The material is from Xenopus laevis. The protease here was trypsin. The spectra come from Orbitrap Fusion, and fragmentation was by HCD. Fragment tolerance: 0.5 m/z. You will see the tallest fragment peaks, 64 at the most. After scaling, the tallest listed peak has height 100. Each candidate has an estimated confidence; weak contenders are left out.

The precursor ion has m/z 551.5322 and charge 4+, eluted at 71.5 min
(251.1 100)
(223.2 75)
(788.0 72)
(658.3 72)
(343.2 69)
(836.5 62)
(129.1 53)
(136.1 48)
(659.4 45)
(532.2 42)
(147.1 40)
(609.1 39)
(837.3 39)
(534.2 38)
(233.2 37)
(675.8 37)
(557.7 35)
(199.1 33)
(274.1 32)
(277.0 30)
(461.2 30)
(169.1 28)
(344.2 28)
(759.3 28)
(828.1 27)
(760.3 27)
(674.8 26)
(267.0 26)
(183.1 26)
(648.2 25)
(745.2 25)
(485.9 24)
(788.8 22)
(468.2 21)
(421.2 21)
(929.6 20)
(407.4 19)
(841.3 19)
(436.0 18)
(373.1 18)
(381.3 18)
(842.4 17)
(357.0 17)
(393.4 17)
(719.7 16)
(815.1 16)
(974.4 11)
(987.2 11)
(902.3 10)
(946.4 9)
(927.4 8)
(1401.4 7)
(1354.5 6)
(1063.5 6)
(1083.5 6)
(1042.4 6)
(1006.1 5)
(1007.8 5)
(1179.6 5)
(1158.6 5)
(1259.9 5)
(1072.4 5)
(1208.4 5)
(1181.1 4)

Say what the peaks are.
a2	223.2
b2-H2O	233.2
b2	251.1
y2	274.1
y6++	373.1
b4	461.2
b5	532.2
y4	534.2
y5	648.2
y10++	658.3
y6	745.2
y12++	759.3
y13++	788.0
y14++	836.5
y7-NH3	841.3
b18-H2O++	1006.1

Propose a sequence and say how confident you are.
HIPLAPGSDWRDLPNMEVR
Confidence: 99%

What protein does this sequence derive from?
DNA (cytosine-5)-methyltransferase (XELAEV_18021625mg, A0A974D9W2), residues 1304 to 1322 (shared; other genes: 2).

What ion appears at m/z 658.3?
The signal at m/z 658.3 corresponds to y10++, namely the last 10 residues (WRDLPNMEVR), charge 2+.